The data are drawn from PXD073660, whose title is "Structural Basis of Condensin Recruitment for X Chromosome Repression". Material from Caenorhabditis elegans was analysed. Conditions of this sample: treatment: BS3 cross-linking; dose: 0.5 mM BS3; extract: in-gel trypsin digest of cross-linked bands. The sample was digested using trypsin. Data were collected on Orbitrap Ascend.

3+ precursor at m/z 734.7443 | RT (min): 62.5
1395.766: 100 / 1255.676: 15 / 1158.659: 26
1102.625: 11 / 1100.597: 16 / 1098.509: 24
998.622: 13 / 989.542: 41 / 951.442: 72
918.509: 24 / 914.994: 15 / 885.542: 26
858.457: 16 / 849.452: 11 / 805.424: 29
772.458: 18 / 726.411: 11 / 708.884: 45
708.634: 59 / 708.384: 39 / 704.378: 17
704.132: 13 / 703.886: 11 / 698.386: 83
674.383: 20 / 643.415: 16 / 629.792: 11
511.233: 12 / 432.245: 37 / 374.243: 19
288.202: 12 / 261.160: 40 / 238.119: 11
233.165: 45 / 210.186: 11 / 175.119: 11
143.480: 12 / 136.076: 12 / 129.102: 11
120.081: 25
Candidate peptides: {"FLILQGEVEAIALMKPTSKN": "90%"}
Mods: none
Theoretical neutral mass: 2201.2130 Da
Precursor error: -0.9 ppm
Share of listed intensity explained: 30%
Backbone bonds with an ion: 8 of 19
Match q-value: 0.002
Species: Caenorhabditis elegans
Precursor neutral mass: 2201.211 Da
Termini: one end was not made by the enzyme
Identified fragments: imm F (120.08), a2 (233.17), b2 (261.16), b3 (374.24), y6 (674.38), y7 (805.42), y16-H2O²⁺ (849.45), y16²⁺ (858.46), y17²⁺ (914.99), y8 (918.51), y9 (989.54), b10 (1100.60), y10 (1102.63)